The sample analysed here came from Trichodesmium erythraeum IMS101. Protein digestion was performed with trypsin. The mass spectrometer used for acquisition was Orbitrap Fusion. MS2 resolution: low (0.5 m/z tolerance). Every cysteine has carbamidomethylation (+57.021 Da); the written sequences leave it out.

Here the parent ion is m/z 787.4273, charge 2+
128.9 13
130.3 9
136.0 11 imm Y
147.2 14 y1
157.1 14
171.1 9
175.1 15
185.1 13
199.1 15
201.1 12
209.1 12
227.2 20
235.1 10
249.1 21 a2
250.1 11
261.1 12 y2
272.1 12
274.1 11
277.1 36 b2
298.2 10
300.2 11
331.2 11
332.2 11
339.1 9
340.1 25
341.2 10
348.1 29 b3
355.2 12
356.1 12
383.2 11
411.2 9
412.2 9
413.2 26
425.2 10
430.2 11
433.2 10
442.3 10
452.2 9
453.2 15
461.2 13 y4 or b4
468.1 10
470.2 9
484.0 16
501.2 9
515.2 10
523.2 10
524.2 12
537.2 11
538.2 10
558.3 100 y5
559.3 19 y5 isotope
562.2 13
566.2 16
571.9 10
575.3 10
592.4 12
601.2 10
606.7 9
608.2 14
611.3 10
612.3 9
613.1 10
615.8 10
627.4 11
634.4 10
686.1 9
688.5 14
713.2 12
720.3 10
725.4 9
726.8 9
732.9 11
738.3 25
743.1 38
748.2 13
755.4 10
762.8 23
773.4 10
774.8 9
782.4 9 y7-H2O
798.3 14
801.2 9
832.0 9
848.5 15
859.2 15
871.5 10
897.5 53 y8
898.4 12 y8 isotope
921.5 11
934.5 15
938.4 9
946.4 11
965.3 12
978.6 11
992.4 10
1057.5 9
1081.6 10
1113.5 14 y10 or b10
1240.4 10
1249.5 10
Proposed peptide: IYALSEPEIPSINK, probability 0.99
Modifications: none | Bonds covered: 6 of 13 | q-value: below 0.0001 | Taxon: Trichodesmium erythraeum | Order taken from the database: I1-Y2, L4-E6, P7-I9, P10-I12